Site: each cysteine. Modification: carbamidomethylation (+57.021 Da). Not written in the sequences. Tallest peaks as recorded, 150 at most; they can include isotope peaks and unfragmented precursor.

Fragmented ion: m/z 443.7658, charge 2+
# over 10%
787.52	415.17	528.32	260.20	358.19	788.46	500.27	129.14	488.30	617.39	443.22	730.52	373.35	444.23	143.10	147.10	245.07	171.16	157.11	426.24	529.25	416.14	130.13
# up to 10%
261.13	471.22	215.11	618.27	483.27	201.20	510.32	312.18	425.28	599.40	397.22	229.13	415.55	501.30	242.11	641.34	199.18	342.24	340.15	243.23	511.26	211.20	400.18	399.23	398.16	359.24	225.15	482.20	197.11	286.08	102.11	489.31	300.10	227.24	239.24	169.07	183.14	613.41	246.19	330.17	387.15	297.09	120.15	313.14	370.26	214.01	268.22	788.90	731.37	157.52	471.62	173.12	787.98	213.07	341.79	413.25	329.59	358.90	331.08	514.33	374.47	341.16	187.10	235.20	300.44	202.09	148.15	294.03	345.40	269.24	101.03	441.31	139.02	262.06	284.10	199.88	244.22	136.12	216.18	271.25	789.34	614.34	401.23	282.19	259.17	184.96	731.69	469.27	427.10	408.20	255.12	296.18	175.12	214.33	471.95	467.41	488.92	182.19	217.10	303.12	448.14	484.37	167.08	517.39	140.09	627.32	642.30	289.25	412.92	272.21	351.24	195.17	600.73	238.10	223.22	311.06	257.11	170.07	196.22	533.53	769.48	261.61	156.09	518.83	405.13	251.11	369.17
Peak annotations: 147.10 (y1 +K); 260.20 (y2 +I); 373.35 (y3 +I); 488.30 (y4 +D); 617.39 (y5 +E); 730.52 (y6 +L); 787.52 (y7 +G); 157.11 (b2 +VG); 399.23 (b4 +LE); 514.33 (b5 +D); 627.32 (b6 +I); 471.22 (y4-NH3); 129.14 (a2); 374.47 (y3 isotope); 618.27 (y5 isotope); 731.37 (y6 isotope)
Putative peptide: VGLEDIIK (0.99)
Theoretical neutral mass: 885.5171 Da | Error: -0.1 ppm | Matched intensity: 31% | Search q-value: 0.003 | Protein's organism: Chlamydomonas reinhardtii | Neutral mass: 885.517 Da | Residues whose order the peaks leave open: none

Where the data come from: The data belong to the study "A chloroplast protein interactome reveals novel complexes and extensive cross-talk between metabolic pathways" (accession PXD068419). The sample derives from Chlamydomonas reinhardtii. Peptides were produced with trypsin as the protease. The data come from Orbitrap Fusion Lumos. Low-resolution MS/MS; allow 0.5 m/z on fragment masses.